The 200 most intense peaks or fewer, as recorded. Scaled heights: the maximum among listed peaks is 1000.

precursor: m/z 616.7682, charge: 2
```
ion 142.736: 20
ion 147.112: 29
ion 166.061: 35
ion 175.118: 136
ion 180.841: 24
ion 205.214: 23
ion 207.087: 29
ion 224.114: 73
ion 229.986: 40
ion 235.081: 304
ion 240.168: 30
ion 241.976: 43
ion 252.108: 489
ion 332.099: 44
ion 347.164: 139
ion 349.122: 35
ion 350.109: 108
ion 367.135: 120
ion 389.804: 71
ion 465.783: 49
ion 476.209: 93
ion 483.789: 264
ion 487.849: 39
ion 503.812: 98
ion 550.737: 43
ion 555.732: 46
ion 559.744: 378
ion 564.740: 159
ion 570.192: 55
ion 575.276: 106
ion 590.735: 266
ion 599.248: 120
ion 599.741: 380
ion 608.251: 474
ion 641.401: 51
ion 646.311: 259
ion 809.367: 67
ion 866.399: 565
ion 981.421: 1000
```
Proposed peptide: NHDGYAVEGDR (99%)
Mods: none
Mass error: +0.1 ppm
Intensity explained: 70%
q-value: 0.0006
Precursor neutral mass: 1231.522 Da
Stretches of unproven order: G9-D10
Ion assignments:
mz,ion
175.12,y1
347.16,y3
476.21,y4
575.28,y5
646.31,y6
809.37,y7
866.40,y8
981.42,y9
559.74,y10(2+)
252.11,b2
367.14,b3
550.74,y10-H2O(2+)
235.08,b2-NH3
349.12,b3-H2O
350.11,b3-NH3
570.19,b5-NH3
224.11,a2
608.25,parent-NH3(2+)

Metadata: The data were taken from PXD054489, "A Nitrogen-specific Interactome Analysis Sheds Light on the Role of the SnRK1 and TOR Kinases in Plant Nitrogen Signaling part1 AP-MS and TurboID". Sample: Arabidopsis thaliana. Sample conditions: strain: PSB-D cell culture; material: cell suspension culture cells. Digest: trypsin. The data come from Q Exactive.